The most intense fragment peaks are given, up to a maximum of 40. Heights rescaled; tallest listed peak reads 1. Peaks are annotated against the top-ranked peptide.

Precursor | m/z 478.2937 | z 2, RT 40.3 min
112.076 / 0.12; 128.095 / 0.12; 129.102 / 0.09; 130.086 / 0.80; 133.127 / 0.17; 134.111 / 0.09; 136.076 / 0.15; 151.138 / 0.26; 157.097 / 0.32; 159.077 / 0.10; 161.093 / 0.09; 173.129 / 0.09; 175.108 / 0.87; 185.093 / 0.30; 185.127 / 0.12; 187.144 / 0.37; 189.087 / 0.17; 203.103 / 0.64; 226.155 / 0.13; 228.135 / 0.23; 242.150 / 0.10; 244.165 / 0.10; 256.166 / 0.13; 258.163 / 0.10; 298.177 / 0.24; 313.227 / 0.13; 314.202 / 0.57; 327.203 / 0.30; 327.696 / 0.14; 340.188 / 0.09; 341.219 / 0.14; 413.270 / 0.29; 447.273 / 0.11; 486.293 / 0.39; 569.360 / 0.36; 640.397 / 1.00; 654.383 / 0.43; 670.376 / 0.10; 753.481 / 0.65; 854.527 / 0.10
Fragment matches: y1 +K[+4.0251] at 151.14, y2 +Y at 314.20, y3 +V at 413.27, y5 +LN at 640.40, y6 +I at 753.48, y7 +T at 854.53, b2 +TT at 203.10, y1-H2O at 133.13, y1-NH3 at 134.11, b2-H2O at 185.09, b3-H2O at 298.18, a2 at 175.11, int. LN at 228.14, int. LNV at 327.20, int. ILN at 341.22, imm(Y) at 136.08
Best candidate: TTILNVYK[+4.0251]
Est. probability: 75%
Measured neutral mass: 954.573 Da

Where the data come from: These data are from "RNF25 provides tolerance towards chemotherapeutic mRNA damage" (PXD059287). The sample material stems from Homo sapiens. Experimental condition: strain: HAP1; material: cells; dose: 5 µM; time: 4 hours; extract: diGly (ubiquitin remnant) peptide enrichment. Proteolysis: trypsin. Instrument = Q Exactive Plus; fragmentation = HCD.